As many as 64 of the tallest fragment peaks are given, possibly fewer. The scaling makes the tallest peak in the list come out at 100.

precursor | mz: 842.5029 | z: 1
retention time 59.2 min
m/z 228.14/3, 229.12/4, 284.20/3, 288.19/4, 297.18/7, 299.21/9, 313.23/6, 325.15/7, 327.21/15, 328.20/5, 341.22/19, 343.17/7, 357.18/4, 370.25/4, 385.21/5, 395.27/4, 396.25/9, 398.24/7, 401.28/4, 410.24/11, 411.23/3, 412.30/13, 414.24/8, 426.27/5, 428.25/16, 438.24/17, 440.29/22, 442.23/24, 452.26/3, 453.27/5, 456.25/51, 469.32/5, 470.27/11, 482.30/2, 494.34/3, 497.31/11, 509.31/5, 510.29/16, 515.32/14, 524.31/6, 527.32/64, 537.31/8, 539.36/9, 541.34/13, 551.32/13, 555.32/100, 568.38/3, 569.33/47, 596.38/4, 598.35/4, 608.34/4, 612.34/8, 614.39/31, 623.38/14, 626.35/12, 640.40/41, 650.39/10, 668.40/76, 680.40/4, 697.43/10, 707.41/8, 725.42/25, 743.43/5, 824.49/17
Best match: VEVGGLLGV (almost certain)
Mods: none
Molecular formula: C38H67N9O12
Monoisotopic mass: 841.4909 Da
Precursor mass error: +5.6 ppm
Matched intensity: 56%
Bonds covered: 8 of 8
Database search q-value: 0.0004
From protein: Protein ILRUN (ILRUN, Q9H6K1)
Protein's organism: Homo sapiens
Precursor neutral mass: 841.496 Da
Marked peaks:
228.14	int. GGL
229.12	b2
284.20	int. GLL
288.19	y3
327.21	int. VGGL
341.22	int. GGLL
343.17	int. EVGG
385.21	b4
401.28	y4
414.24	a5
442.23	b5
515.32	y6
527.32	a6
537.31	b6-H2O
555.32	b6
614.39	y7
640.40	a7
650.39	b7-H2O
668.40	b7
697.43	a8
707.41	b8-H2O
725.42	b8
743.43	y8
824.49	precursor-H2O

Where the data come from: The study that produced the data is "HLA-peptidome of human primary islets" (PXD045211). Sample: Homo sapiens. Sample details: material: pancreatic islets; clinical group: non-diabetic donor; treatment: none (untreated); extract: HLA class I-bound peptides (W6/32 immunoprecipitation). No protease was used to prepare these peptides. The mass spectrometer used for acquisition was timsTOF SCP.